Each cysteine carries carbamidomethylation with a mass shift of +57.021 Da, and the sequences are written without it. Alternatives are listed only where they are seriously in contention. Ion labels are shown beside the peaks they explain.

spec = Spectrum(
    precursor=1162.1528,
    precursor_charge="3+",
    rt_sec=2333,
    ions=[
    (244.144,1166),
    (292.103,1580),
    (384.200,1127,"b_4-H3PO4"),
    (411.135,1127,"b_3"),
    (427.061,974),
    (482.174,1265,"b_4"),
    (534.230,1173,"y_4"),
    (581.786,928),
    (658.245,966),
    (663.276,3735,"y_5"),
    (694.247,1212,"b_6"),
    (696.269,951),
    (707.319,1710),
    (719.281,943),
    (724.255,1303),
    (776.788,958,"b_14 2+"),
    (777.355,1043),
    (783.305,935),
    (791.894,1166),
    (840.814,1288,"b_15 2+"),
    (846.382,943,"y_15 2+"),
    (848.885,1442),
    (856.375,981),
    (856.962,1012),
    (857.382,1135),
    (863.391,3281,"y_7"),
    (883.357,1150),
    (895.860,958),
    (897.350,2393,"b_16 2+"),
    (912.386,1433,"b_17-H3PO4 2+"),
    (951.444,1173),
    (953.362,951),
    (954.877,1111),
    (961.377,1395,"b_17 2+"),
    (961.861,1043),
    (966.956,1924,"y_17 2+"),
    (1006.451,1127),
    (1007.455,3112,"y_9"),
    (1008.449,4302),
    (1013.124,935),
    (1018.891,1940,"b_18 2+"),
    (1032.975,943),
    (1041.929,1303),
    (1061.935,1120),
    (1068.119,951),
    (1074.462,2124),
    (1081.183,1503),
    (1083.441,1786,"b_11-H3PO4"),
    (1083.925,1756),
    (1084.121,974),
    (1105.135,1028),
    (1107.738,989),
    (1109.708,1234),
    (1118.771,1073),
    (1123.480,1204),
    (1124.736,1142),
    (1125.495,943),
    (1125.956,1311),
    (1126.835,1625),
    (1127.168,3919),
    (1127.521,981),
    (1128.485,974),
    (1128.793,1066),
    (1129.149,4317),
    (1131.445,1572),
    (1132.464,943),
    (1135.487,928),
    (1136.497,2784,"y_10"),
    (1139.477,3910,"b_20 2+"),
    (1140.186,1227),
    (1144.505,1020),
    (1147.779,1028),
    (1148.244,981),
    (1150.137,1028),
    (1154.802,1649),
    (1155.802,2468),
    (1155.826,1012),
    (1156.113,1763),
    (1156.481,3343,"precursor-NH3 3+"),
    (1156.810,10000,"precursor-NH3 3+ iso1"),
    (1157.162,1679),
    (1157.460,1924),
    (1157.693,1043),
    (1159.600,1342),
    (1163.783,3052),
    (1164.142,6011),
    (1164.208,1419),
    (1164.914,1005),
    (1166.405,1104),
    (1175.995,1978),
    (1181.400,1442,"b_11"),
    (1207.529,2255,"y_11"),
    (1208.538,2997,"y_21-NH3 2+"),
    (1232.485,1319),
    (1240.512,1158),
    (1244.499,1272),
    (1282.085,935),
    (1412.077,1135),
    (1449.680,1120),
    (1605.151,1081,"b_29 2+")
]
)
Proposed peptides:
#1 S[Phospho]RSAPDGGDEENQEQLQDQIAEGSSIEEEEK (fairly high)
#2 SRS[Phospho]APDGGDEENQEQLQDQIAEGSSIEEEEK (very low)
Modified residues: phosphorylation on S1
Chemical formula: C135H215N40O66P
Calculated monoisotopic mass: 3483.4435 Da
Error: -2.0 ppm
Intensity explained: 35%
Bonds covered: 16 of 30
Protein's organism: Homo sapiens

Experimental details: Sample origin: Homo sapiens. The peptides come from proteins digested with trypsin. Measured on autoflex.